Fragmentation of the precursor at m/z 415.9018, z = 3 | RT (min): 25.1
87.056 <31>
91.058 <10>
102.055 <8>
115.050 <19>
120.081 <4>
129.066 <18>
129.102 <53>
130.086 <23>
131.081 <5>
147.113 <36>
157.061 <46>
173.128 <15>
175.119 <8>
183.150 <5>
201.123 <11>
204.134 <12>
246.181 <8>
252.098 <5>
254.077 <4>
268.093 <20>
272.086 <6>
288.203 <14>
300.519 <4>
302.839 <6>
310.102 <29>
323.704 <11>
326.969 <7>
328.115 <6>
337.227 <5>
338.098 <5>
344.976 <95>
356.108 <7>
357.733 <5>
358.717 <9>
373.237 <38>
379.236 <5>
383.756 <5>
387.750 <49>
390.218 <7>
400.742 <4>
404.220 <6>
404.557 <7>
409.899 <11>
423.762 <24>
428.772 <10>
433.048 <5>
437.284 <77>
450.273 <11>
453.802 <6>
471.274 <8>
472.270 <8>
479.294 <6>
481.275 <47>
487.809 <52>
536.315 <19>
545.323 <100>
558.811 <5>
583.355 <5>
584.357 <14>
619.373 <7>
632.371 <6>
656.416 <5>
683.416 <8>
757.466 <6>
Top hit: [Acetyl]-NDTVTIRTRK
Conf.: likely, 70%
Alternative assignments: [Acetyl]-NDTVTLRTRK - long shot, 25%
Leucine and isoleucine cannot be told apart here.
Peak annotations for the leading candidate:
87.056  N immonium
129.066  a1
129.102  y1-H2O
130.086  y1-NH3
147.113  y1
157.061  b1
173.128  internal-TV-CO
201.123  internal-TV
254.077  b2-H2O
272.086  b2
337.227  y5²⁺
356.108  b3-NH3
379.236  y6-NH3²⁺
387.750  y6²⁺
409.899  precursor-H2O³⁺
428.772  y7-NH3²⁺
437.284  y7²⁺
479.294  y8-NH3²⁺
487.809  y8²⁺
536.315  y9-H2O²⁺
545.323  y9²⁺
656.416  y5-NH3
757.466  y6-NH3

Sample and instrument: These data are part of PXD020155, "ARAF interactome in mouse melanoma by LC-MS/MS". Sampled organism(s): Mus musculus. Sample details: strain: NRAS-mutated mouse melanoma cells; material: cultured melanoma cells; medium: HAM F-12 with 10% fetal bovine serum; extract: anti-ARAF immunoprecipitation, on-bead tryptic digest. Peptides were generated by digestion with trypsin. The spectra come from Q Exactive HF-X, and fragmentation was by HCD.